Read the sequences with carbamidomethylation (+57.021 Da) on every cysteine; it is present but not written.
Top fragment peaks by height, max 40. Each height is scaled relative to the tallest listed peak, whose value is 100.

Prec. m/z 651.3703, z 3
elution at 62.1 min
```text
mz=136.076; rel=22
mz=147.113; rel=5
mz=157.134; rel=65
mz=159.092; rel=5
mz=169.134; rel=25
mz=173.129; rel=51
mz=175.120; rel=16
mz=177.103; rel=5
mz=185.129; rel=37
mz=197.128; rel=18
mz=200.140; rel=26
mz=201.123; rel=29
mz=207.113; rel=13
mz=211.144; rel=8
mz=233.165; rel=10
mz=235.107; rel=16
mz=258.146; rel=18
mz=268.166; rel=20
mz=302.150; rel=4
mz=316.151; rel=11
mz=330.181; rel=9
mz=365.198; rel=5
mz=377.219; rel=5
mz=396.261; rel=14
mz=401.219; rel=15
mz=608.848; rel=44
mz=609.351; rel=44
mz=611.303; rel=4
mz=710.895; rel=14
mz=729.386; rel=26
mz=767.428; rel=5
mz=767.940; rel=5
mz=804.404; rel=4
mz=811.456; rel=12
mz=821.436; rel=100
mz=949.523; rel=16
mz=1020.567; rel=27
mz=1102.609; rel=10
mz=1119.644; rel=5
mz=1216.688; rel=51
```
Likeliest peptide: ALFSIGFPVAKPLLYCR - confident
PTMs: only the fixed ones
Chemical formula: C94H146N22O21S
Precursor mass error: +7.0 ppm
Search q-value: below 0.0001
Organism: Mus musculus
Precursor neutral mass: 1951.089 Da
Order not fixed by the main ion series: A1-L2, F3-S4, G6-F7, P12-L13, L14-C16
Peaks accounted for:
821.436  y6
157.134  a2
173.129  internal-SI-CO
1216.688  y10
609.351  y10(2+) iso1
608.848  y10(2+)
185.129  b2
201.123  internal-SI
1020.567  y8
200.140  internal-AK
169.134  internal-PV-CO
136.076  Imm-Y
268.166  internal-PVA
197.128  internal-PV
258.146  internal-SIG
949.523  y7
175.120  y1
235.107  internal-FS
401.219  b4-H2O
396.261  internal-PVAK
710.895  y12(2+)
207.113  internal-FS-CO
1102.609  y9-NH3
211.144  internal-PL
767.428  y13(2+)
1119.644  y9
804.404  y6-NH3
302.150  internal-GFP
611.303  y4

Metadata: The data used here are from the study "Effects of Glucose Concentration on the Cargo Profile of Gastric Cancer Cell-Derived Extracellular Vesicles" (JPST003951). The sample was obtained from Mus musculus. Conditions of this sample: strain: GAN-KP gastric cancer cells; material: extracellular vesicles from conditioned medium. Protein cleavage by trypsin. Instrument: Q Exactive.